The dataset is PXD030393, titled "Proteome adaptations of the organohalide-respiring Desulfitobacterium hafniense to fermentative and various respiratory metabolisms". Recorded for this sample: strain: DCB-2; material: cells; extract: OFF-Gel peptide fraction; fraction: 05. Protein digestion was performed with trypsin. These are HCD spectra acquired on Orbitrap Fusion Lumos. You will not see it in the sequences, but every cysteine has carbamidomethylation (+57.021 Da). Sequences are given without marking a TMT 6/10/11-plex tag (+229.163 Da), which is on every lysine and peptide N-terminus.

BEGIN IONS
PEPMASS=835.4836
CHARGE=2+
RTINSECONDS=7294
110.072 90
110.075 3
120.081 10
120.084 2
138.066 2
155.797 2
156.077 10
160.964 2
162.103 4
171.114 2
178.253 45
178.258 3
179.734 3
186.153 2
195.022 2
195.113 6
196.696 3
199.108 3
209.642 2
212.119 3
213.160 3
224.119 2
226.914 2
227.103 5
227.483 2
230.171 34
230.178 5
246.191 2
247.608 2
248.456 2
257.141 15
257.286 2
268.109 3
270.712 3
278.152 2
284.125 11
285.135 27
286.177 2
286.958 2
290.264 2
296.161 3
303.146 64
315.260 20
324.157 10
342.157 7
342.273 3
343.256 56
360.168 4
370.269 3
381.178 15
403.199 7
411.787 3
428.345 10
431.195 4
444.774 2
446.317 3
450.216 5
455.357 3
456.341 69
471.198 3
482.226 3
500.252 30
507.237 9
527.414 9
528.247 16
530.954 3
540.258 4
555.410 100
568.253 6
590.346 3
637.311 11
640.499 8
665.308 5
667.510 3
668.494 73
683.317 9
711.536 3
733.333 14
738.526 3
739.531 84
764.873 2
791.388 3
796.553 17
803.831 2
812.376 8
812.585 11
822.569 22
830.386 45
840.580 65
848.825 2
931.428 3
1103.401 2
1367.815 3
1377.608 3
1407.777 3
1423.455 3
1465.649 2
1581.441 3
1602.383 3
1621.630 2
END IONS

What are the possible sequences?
{"LIVIATPPEGFHF": 0.99}

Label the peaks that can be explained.
immonium H (110.07), immonium F (120.08), internal TP-CO (171.11), internal PP (195.11), internal TP (199.11), internal IV (213.16), internal PE (227.10), cleaved tag (230.17), internal TPP-H2O (278.15), internal PEG (284.13), y(2)-H2O (285.14), internal IAT (286.18), internal TPP (296.16), y(2) (303.15), a(1) (315.26), internal PPE (324.16), internal GFH (342.16), b(1) (343.26), internal PPEG (381.18), a(2) (428.35), internal PEGF (431.20), y(3) (450.22), b(2) (456.34), internal EGFH (471.20), y(4) (507.24), a(3) (527.41), internal PPEGF (528.25), b(3) (555.41), internal PEGFH (568.25), a(4) (640.50), internal PPEGFH (665.31), b(4) (668.49), a(5) (711.54), y(6) (733.33), b(5) (739.53), y(7)-H2O (812.38), a(6) (812.59), b(6)-H2O (822.57), y(7) (830.39), b(6) (840.58), y(8) (931.43), b(11) (1367.82)